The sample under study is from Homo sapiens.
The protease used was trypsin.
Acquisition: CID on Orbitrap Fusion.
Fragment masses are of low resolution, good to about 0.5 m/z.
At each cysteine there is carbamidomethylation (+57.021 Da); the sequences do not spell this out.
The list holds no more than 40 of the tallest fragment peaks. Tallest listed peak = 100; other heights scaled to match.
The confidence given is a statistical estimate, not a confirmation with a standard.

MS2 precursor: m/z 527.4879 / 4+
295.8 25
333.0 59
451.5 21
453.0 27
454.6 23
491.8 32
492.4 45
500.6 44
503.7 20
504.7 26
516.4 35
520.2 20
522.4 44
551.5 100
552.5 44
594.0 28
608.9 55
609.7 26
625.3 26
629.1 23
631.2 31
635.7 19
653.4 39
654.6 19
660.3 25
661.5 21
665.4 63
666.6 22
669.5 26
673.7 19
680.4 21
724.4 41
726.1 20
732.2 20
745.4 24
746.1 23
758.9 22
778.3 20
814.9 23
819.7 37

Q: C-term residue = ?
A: Residue: lysine (K).

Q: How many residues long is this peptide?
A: It has 18 residues.

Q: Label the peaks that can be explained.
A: 333.0 [y3+]; 503.7 [b8++]; 551.5 [y10++]; 608.9 [y11++]; 609.7 [b10++]; 665.4 [y12++]; 745.4 [y13++]; 778.3 [b6+]

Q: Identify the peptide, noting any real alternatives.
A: AYHM[Oxidation]VCLDPDMEKAPEGK
Confidence in the match: 99%
Other contenders: nothing close

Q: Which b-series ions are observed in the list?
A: b6, b8 and b10.

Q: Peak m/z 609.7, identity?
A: m/z 609.7 is assigned as b10++, that is, the first 10 residues (AYHMVCLDPD), charge 2+.